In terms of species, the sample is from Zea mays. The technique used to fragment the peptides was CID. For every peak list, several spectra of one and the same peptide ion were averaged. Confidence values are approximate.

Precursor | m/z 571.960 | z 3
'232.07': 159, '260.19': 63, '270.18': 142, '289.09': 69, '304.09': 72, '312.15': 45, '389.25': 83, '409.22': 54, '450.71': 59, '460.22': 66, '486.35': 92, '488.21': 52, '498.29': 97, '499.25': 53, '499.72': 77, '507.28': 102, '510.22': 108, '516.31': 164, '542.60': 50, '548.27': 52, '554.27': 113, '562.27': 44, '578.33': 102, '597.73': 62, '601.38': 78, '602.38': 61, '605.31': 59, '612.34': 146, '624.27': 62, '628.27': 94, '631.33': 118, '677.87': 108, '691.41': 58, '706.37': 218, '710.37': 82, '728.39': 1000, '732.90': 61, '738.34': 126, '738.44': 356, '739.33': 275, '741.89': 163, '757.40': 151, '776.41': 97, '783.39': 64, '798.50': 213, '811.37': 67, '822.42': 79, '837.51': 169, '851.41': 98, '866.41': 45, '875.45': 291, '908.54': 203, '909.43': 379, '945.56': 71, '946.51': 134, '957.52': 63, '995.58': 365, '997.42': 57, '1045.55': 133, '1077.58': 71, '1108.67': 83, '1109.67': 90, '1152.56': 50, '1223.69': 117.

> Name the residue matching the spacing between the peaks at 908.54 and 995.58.
gap=87.04; residue=serine (S); residue mass=87.03

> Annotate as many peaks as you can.
260.19: y2
486.35: y4
601.38: y5
738.44: y6
837.51: y7
908.54: y8
995.58: y9
498.29: y9++
1108.67: y10
1223.69: y11
612.34: y11++
677.87: y12++
706.37: y13++
741.89: y14++
548.27: y15+++
232.07: b2
732.90: y14-H2O++
289.09: int. C(+57.02)AG
304.09: int. GMD
602.38: y5 isotope
1109.67: y10 isotope

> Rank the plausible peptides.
{"AC(+57.02)AGMDLSAVHDILLK": "very strong"}